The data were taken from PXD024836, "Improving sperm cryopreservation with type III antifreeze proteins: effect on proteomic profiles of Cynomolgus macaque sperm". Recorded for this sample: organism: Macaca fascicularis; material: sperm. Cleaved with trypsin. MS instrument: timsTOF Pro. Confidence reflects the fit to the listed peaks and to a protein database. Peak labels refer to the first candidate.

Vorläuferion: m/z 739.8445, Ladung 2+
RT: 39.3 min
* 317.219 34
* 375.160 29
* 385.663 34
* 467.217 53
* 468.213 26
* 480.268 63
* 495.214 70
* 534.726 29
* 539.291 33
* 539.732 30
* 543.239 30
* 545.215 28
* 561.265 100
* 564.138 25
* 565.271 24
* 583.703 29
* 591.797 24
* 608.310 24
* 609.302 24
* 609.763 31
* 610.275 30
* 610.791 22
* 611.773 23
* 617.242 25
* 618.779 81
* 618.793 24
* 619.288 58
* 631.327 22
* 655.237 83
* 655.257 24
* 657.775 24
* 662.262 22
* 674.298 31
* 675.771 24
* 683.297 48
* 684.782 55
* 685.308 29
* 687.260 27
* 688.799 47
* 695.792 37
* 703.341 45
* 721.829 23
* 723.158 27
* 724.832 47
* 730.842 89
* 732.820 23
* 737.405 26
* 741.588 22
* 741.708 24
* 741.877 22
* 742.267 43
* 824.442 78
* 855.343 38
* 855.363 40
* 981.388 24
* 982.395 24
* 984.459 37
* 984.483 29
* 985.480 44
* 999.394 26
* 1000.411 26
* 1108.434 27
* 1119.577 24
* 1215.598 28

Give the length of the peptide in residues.
It has 13 residues.

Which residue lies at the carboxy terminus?
K (lysine).

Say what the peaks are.
y3 317.219
y4 480.268
b4 495.214
y10^2+ 561.265
y11-NH3^2+ 610.275
y11^2+ 618.793
b5 655.257
b12-H2O^2+ 657.775
y12-H2O^2+ 674.298
y12^2+ 683.297
precursor-H2O^2+ 730.842
y7 737.405
b6 742.267
y8 824.442
b7 855.363
b9-H2O 981.388
b9-H2O iso1 982.395
y9 984.483
b9 999.394

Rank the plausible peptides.
1. IEDHC[Carbamidomethyl]SLGSYGLK, probability 99%

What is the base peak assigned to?
m/z 561.265 is assigned as y10^2+, that is, the last 10 residues (HCSLGSYGLK), charge 2+.